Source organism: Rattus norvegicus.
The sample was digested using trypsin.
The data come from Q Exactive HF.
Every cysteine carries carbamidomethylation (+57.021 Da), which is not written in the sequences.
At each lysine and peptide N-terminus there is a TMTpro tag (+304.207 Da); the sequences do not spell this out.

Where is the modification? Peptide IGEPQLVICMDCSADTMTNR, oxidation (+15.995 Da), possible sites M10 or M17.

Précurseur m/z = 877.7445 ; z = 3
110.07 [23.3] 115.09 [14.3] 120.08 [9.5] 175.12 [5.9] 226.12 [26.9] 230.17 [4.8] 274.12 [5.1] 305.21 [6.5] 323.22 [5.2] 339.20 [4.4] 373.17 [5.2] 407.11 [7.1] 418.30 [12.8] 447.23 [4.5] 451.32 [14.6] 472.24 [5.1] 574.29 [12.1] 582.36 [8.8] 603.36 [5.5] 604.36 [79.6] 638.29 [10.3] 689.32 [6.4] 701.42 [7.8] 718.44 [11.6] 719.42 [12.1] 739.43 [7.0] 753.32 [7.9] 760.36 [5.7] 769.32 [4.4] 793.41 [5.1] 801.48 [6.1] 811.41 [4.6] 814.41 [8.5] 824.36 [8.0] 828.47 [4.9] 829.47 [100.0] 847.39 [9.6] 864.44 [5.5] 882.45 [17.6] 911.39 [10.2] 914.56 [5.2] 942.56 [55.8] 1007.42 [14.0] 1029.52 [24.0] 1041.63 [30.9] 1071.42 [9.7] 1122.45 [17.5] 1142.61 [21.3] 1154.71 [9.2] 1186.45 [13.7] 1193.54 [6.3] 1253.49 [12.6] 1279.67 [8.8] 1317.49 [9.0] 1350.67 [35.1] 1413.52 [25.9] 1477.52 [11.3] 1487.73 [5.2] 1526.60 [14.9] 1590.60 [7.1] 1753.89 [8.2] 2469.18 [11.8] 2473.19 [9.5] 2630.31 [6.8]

The modified residue is M17: IGEPQLVICMDCSADTM(+15.99)TNR. A modification at M17 accounts for y5 at 638.29, y8 at 911.39 and y10 at 1186.45, whereas one at M10 does not.

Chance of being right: 0.99
Identified fragments:
175.12 → y1
226.12 → PQ internal
274.12 → IC internal
305.21 → cleaved tag
339.20 → PQL internal
407.11 → CMD internal
418.30 → b1
574.29 → y5-CH4SO
604.36 → b3
638.29 → y5
689.32 → y6-CH4SO
701.42 → b4
753.32 → y6
760.36 → y7-CH4SO
801.48 → a5
824.36 → y7
829.47 → b5
847.39 → y8-CH4SO
911.39 → y8
914.56 → a6
942.56 → b6
1007.42 → y9-CH4SO
1041.63 → b7
1071.42 → y9
1122.45 → y10-CH4SO
1154.71 → b8
1186.45 → y10
1253.49 → y11-CH4SO
1317.49 → y11
1413.52 → y12-CH4SO
1477.52 → y12
1526.60 → y13-CH4SO
1590.60 → y13
Probably co-isolated: EEFTAFLHPEEFEHMK/3 at m/z 877.11, with y1 451.32, y2 582.36, y3 719.42, b4 811.41, b5 882.45, b6 1029.52, b7 1142.61, b8 1279.67, y8 1350.67, y9 1487.73